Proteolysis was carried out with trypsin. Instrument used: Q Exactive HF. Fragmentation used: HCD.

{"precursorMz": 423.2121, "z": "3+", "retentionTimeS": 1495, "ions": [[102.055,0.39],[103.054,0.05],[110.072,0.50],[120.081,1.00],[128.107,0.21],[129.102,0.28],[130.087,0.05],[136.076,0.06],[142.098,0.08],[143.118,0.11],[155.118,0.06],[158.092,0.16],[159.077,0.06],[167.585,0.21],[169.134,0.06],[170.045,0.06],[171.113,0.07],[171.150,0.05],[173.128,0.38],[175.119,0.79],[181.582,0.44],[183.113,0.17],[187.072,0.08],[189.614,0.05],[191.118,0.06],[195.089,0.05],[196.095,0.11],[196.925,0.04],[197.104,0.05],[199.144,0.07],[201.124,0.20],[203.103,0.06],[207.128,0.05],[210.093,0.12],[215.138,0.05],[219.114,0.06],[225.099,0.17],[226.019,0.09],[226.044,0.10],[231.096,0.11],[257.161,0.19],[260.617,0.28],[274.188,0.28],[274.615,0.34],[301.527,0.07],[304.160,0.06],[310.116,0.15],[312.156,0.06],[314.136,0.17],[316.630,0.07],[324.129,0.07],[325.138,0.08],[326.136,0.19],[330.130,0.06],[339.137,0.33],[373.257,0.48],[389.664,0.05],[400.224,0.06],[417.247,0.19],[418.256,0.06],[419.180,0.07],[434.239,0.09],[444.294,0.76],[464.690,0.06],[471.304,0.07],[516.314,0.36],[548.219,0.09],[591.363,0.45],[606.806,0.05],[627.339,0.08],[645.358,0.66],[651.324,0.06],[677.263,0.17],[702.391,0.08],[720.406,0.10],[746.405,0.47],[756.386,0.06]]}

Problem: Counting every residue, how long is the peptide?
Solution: Residues: 11.

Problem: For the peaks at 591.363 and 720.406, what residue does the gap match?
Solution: They sit 129.043 apart, and that matches glutamate (E) (residue mass 129.043).

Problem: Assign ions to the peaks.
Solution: imm E at 102.055 | imm H at 110.072 | imm F at 120.081 | internal AV-28 at 143.118 | y1-17 at 158.092 | internal GE-28 at 159.077 | internal AV at 171.113 | internal VV-28 at 171.150 | y1 at 175.119 | b3(2+) at 181.582 | internal GE at 187.072 | internal FA-28 at 191.118 | internal HG at 195.089 | a2 at 197.104 | internal VV at 199.144 | b4(2+) at 210.093 | internal FA at 219.114 | b2 at 225.099 | y2-17 at 257.161 | y2 at 274.188 | b5(2+) at 274.615 | internal HGE at 324.129 | b6-18(2+) at 330.130 | b6(2+) at 339.137 | y3 at 373.257 | b4 at 419.180 | y4 at 444.294 | b5 at 548.219 | y5 at 591.363 | b6 at 677.263 | y6-18 at 702.391 | y6 at 720.406

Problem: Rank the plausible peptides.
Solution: HSHGEEFAVVR (99%)
Probable second peptide in the scan: VTEVLER (2+), giving b2 at 201.124 | y2 at 304.160 | y3 at 417.247 | y4 at 516.314 | y5 at 645.358 | y6 at 746.405